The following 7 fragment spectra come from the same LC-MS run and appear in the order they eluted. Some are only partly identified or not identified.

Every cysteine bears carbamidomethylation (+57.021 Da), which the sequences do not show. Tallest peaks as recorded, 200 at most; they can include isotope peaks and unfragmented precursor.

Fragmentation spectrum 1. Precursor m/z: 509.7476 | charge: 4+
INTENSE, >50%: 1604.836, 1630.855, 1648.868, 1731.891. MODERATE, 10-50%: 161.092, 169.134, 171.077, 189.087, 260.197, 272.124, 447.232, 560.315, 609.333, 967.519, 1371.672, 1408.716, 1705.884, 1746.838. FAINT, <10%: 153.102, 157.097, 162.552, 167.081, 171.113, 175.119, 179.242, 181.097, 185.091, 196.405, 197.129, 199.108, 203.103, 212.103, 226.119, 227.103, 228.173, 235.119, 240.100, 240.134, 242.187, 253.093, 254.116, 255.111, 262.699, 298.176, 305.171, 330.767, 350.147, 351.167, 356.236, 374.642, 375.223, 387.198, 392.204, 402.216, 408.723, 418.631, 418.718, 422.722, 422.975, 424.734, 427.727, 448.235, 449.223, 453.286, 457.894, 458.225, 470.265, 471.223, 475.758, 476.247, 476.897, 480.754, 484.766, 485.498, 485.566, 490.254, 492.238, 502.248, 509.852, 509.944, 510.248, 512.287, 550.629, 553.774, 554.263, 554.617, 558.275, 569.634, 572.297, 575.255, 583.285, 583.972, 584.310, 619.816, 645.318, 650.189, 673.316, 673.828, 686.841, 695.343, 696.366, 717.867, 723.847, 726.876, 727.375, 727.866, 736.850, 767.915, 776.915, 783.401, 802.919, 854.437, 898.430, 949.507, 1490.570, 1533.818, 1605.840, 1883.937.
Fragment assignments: 161.092 a2, 171.077 b2-H2O, 189.087 b2, 242.187 y2-H2O, 260.197 y2, 272.124 b3-H2O, 298.176 int. TPV, 305.171 y5^2, 350.147 int. PHD, 375.223 y3, 392.204 y7^2, 512.287 y4, 609.333 y5, 696.366 y6, 726.876 y13-H3PO4^2, 783.401 y7, 898.430 y8, 1648.868 y15-H3PO4, 1746.838 y15
Proposed peptide: STTPVKQTS[Phospho]KDSSPHDLK [low] / STTPVKQT[Phospho]SKDSSPHDLK [very low] / STT[Phospho]PVKQTSKDSSPHDLK [very low]
These differ only in where the modification sits.

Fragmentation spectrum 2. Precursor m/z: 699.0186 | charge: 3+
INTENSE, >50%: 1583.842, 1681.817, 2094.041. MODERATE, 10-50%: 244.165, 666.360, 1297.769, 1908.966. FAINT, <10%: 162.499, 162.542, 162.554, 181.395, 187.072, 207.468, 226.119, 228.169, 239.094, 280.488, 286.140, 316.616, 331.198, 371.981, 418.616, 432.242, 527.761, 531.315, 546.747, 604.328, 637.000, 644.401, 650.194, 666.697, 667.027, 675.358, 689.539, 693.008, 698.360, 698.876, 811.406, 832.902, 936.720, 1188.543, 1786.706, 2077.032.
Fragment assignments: 187.072 b2, 226.119 int. PQ, 228.169 int. VK, 244.165 y2, 286.140 b3, 331.198 y3, 432.242 y4, 531.315 y5, 637.000 y17^3, 644.401 y6, 666.360 prec-H3PO4^3, 666.697 prec-H3PO4^3 iso1, 667.027 prec-H3PO4^3 iso2, 693.008 prec-H2O^3, 811.406 y7, 832.902 y15-NH3^2, 1583.842 y15-H3PO4, 1681.817 y15, 1908.966 y17
Proposed peptide: ADVKPQTNSTKNS[Phospho]IVTSPK [moderate] / ADVKPQTNS[Phospho]TKNSIVTSPK [very low] / ADVKPQTNST[Phospho]KNSIVTSPK [very low] / ADVKPQT[Phospho]NSTKNSIVTSPK [very low]
These differ only in where the modification sits.

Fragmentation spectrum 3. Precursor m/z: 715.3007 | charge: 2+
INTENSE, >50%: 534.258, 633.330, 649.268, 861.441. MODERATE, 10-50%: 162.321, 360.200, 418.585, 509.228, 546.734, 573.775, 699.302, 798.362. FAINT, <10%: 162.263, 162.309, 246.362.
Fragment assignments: 360.200 y3, 534.258 y5, 573.775 y11-H3PO4^2, 633.330 y6, 699.302 b7-H3PO4, 798.362 b8-H3PO4, 861.441 y8
Proposed peptide: ANS[Phospho]DTDLVSSQGR [high] / ANSDT[Phospho]DLVSSQGR [very low]
These differ only in where the modification sits.

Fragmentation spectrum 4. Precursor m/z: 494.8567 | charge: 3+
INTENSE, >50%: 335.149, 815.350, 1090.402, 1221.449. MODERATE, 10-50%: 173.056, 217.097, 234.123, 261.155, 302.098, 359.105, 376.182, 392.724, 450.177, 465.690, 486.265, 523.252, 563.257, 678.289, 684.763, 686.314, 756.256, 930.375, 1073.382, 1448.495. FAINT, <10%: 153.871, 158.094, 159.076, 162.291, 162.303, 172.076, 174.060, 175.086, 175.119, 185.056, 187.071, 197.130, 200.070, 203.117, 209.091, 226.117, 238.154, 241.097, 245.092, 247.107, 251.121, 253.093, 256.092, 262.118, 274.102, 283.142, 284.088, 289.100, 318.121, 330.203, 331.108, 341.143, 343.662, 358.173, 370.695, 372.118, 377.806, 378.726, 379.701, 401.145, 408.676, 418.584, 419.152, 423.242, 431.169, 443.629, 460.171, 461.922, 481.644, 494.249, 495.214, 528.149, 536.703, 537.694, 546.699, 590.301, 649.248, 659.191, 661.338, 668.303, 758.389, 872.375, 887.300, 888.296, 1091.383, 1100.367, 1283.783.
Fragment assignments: 158.094 y1-NH3, 175.119 y1, 234.123 a2, 245.092 b2-NH3, 253.093 int. DH, 262.118 b2, 318.121 y2-NH3, 335.149 y2, 450.177 y3, 465.690 y7^2, 528.149 int. CDHD, 536.703 y8-H2O^2, 563.257 y4, 678.289 y5, 684.763 y10^2, 815.350 y6, 930.375 y7, 1073.382 y8-NH3, 1090.402 y8, 1221.449 y9
Proposed peptide: NFMCDHDIDCR [very high]

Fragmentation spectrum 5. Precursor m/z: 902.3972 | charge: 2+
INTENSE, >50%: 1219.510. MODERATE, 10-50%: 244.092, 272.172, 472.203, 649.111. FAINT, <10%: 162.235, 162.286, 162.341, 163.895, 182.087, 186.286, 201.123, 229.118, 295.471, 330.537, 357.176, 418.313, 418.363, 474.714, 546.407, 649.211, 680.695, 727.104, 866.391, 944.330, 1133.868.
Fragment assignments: 201.123 a2, 229.118 b2, 244.092 int. QD, 272.172 y2, 357.176 b3, 472.203 b4, 1219.510 y11
Proposed peptide: DLQDIPEESESSSDPR [high]

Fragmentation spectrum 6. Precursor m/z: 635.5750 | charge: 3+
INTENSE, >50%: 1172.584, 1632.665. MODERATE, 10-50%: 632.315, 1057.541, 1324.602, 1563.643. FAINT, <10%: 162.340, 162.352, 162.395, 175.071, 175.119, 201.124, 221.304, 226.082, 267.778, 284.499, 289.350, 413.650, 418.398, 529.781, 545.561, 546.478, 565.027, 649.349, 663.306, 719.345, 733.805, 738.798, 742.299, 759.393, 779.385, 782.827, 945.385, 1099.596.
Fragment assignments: 175.071 b2, 175.119 y1, 632.315 y5, 733.805 y11^2, 779.385 y6, 1563.643 y12, 1632.665 y13-H3PO4
Proposed peptide: SSS[Phospho]PTECCHFSPWSR [high]

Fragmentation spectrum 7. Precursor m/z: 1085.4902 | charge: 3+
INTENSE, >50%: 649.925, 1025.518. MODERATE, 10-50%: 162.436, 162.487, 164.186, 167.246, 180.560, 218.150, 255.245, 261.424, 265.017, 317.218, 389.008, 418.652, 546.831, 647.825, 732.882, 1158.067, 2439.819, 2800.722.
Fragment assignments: 218.150 y2, 317.218 y3, 647.825 b12-H3PO4^2, 1025.518 b9
Proposed peptide: [Gln->pyro-Glu]-QVIAHHPMQSIS[Phospho]FASGGDSDTPDYVAYVAK [very low] / [Gln->pyro-Glu]-QVIAHHPMQS[Phospho]ISFASGGDSDTPDYVAYVAK [very low] / [Gln->pyro-Glu]-QVIAHHPMQSISFASGGDSDT[Phospho]PDYVAYVAK [very low] / [Gln->pyro-Glu]-QVIAHHPMQSISFASGGDS[Phospho]DTPDYVAYVAK [very low]
These differ only in where the modification sits.

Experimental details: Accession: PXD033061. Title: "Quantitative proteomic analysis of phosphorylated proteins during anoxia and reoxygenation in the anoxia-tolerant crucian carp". Taxonomy: Carassius carassius. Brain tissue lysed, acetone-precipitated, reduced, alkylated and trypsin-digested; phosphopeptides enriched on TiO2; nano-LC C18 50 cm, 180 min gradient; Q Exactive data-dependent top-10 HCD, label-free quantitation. Recorded for this sample: material: brain; extract: phosphopeptides (TiO2 enrichment). For digestion, trypsin was used. Analysis was carried out on Q Exactive.